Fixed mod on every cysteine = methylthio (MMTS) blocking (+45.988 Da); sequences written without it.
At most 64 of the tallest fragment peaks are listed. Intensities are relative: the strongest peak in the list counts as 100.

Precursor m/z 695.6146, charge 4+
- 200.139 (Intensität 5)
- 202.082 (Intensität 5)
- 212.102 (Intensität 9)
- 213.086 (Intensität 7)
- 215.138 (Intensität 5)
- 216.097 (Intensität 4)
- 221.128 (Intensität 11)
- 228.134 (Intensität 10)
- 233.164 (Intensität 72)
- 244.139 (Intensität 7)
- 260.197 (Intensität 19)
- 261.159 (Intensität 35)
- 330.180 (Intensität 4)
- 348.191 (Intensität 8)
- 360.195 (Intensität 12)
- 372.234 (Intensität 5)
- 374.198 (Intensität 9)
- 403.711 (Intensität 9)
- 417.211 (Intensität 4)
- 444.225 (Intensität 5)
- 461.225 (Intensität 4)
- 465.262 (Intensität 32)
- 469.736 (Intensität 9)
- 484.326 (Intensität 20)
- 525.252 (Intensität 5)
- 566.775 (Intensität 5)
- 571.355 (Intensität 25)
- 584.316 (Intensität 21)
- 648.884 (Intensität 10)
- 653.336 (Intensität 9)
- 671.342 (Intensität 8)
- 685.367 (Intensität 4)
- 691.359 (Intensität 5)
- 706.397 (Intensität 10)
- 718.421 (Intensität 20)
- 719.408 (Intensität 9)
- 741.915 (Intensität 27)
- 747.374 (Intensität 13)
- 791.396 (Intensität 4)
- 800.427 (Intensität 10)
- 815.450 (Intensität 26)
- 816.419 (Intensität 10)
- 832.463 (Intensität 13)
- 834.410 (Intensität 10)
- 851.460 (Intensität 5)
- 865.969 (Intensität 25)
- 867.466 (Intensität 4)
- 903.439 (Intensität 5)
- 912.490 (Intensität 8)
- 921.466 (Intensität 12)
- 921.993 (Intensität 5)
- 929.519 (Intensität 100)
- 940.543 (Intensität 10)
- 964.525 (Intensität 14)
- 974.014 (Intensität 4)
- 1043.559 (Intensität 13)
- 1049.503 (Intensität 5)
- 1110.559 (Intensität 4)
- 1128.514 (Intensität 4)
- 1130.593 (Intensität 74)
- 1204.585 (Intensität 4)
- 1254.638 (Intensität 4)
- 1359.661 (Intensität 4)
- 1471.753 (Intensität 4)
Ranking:
1) SRKPDYSSQTFADSLRPINENIIK, probability 0.99
Formula: C121H195N35O40; Bonds covered: 13 of 23; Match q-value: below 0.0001; Taxon: Saccharomyces cerevisiae; Order not fixed by the main ion series: S1-R2, P4-D5, S14-R16, P17-I22, I23-K24
Peak labels:
741.915 y13(2+)
815.450 y14(2+)
865.969 y15(2+)
584.316 b5
260.197 y2
964.525 y17-H2O(2+)
747.374 b6
648.884 y11(2+)
834.410 b7
940.543 y8
706.397 y12(2+)
374.198 b6(2+)
244.139 b2
372.234 b3
691.359 precursor-NH3(4+)
566.775 b10-H2O(2+)
525.252 b9(2+)
903.439 b8-H2O
1049.503 b9
461.225 b8(2+)

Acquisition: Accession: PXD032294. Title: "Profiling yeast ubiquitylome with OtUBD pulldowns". The sample was sourced from Saccharomyces cerevisiae. The sample: material: whole cell lysate, affinity pulldown eluate; medium: YPD; time: mid-exponential phase. The proteins were cleaved with trypsin. The measurements were made on Q Exactive.